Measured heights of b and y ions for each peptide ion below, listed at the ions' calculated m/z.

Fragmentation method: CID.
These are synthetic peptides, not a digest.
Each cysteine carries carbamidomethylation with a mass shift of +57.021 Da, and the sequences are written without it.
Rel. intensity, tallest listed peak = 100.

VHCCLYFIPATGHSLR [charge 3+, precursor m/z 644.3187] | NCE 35
237.135 : 7 b2, 335.644 : 2 b5(2+), 371.204 : 1 y7(2+), 375.235 : 2 y3, 397.165 : 3 b3
417.175 : 3 b6(2+), 419.730 : 81 y8(2+), 476.272 : 16 y9(2+), 490.710 : 22 b7(2+), 512.294 : 3 y4
547.252 : 16 b8(2+), 549.806 : 2 y10(2+), 569.315 : 10 y5, 595.778 : 2 b9(2+), 631.338 : 3 y11(2+)
670.363 : 14 y6, 687.880 : 1 y12(2+), 741.400 : 7 y7, 767.895 : 6 y13(2+), 778.860 : 2 b13(2+)
822.377 : 2 b14(2+), 833.343 : 9 b6, 838.453 : 100 y8, 847.911 : 54 y14(2+), 951.537 : 3 y9
980.412 : 36 b7, 1093.496 : 30 b8, 1098.605 : 2 y10

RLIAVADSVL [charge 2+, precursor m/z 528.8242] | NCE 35
231.170 : 1 y2, 383.277 : 2 b3, 413.743 : 5 b8(2+), 433.229 : 2 y4, 454.314 : 100 b4
463.277 : 45 b9(2+), 504.266 : 6 y5, 553.382 : 10 b5, 624.419 : 3 b6, 739.446 : 2 b7
826.478 : 9 b8, 925.547 : 8 b9

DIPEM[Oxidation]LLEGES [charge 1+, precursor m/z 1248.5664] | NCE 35
602.249 : 2 b5, 647.325 : 1 y6, 715.333 : 7 b6, 794.360 : 3 y7, 828.417 : 13 b7
957.460 : 36 b8, 1014.481 : 13 b9, 1020.455 : 100 y9, 1133.539 : 3 y10, 1143.524 : 94 b10

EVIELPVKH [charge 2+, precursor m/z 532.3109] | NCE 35
156.077 : 12 y1, 229.118 : 20 b2, 240.650 : 1 y4(2+), 284.172 : 7 y2, 297.192 : 5 y5(2+)
342.202 : 9 b3, 361.713 : 6 y6(2+), 383.240 : 3 y3, 418.255 : 89 y7(2+), 454.776 : 7 b8(2+)
467.790 : 12 y8(2+), 471.245 : 18 b4, 480.293 : 100 y4, 584.329 : 14 b5, 593.377 : 56 y5
681.382 : 2 b6, 722.420 : 50 y6, 780.450 : 5 b7, 835.504 : 43 y7, 908.545 : 9 b8

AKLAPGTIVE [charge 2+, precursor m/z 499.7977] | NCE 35
148.060 : 4 y1, 200.139 : 6 b2, 247.129 : 10 y2, 313.223 : 8 b3, 360.213 : 2 y3
376.737 : 3 b8(2+), 384.261 : 74 b4, 426.271 : 15 b9(2+), 481.313 : 8 b5, 518.282 : 2 y5
615.335 : 100 y6, 639.382 : 5 b7, 686.372 : 5 y7, 752.466 : 21 b8, 799.456 : 11 y8
851.535 : 20 b9

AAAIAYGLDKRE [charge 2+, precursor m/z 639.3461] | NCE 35
214.119 : 15 b3, 304.162 : 7 y2, 327.203 : 11 b4, 359.198 : 3 y6(2+), 398.240 : 12 b5
432.257 : 100 y3, 440.730 : 11 y7(2+), 476.248 : 26 y8(2+), 487.769 : 4 b10(2+), 532.790 : 44 y9(2+)
547.283 : 18 y4, 561.303 : 16 b6, 565.819 : 41 b11(2+), 568.309 : 37 y10(2+), 603.828 : 15 y11(2+)
618.325 : 16 b7, 660.367 : 11 y5, 717.389 : 76 y6, 731.409 : 8 b8, 846.436 : 29 b9
880.452 : 91 y7, 951.489 : 84 y8, 1064.573 : 8 y9, 1130.632 : 2 b11, 1135.611 : 3 y10

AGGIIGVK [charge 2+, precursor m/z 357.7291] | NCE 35
129.066 : 37 b2, 147.113 : 22 y1, 186.087 : 6 b3, 208.647 : 1 y4(2+), 246.181 : 4 y2
293.700 : 12 y6(2+), 299.171 : 36 b4, 303.203 : 38 y3, 322.211 : 6 y7(2+), 412.255 : 22 b5
416.287 : 69 y4, 469.277 : 4 b6, 529.371 : 8 y5, 568.345 : 24 b7, 586.392 : 100 y6
643.414 : 41 y7

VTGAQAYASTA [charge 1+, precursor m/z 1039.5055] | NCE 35
457.241 : 4 b5, 528.278 : 12 b6, 583.272 : 2 y6, 691.341 : 44 b7, 711.331 : 6 y7
762.378 : 100 b8, 839.389 : 8 y9, 849.410 : 33 b9, 940.437 : 4 y10, 950.458 : 62 b10